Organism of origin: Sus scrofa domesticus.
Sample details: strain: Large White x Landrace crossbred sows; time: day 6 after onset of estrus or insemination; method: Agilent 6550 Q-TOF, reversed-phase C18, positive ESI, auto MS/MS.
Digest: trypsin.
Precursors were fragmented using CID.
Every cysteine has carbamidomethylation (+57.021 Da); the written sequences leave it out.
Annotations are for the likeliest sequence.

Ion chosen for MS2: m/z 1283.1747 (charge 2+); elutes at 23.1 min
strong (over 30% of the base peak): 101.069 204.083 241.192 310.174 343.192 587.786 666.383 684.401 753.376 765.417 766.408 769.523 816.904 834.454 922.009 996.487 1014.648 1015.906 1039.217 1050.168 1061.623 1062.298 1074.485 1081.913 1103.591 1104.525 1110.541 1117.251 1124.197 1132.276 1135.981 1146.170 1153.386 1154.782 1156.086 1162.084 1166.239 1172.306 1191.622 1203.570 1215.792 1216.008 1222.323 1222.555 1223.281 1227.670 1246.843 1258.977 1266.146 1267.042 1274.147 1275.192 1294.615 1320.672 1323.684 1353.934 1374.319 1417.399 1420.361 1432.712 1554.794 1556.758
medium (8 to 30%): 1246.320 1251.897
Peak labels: 1320.672: y12, 310.174: y2, 765.417: y7, 666.383: b7-NH3, 1274.147: prec-H2O 2+, 1554.794: y14, 1110.541: y10, 1227.670: b12-H2O
Best hit: LTLQGGLSQLSFPLSEEPTLGSYK, probability 60%
Measured neutral mass: 2564.335 Da